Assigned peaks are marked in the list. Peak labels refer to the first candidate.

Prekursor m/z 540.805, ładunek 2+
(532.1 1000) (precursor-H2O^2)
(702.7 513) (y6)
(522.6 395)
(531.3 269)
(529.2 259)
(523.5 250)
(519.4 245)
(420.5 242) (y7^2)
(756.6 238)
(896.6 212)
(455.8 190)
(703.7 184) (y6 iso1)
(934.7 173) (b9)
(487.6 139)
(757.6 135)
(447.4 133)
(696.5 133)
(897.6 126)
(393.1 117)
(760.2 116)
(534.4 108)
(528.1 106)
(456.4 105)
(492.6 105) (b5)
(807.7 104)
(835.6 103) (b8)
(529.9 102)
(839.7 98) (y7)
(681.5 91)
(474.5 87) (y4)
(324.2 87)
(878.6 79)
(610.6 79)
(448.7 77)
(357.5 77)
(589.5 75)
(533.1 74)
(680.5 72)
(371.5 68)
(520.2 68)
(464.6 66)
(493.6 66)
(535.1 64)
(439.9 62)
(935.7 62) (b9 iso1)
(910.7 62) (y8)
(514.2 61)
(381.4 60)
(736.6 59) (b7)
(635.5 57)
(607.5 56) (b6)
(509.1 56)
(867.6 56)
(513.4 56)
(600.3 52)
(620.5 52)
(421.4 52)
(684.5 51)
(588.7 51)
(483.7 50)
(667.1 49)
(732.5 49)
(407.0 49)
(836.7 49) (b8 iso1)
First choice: GLAHLDEVVK
Confidence: very strong
Modifications: none
Explained intensity: 34%
Cleavages seen: 8 of 9
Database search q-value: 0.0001
Precursor neutral mass: 1079.595 Da
Residues whose order the peaks leave open: G1-L2

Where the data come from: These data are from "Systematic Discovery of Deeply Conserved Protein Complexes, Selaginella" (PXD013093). Source organism: Selaginella moellendorffii. Sample conditions: run type: fraction series; material: green tissue; extract: native protein extract, size exclusion chromatography; fraction: SEC fraction 20. Digestion was done with trypsin. The spectra were recorded on Orbitrap Fusion Lumos. Fragment m/z values are accurate only to about 0.5.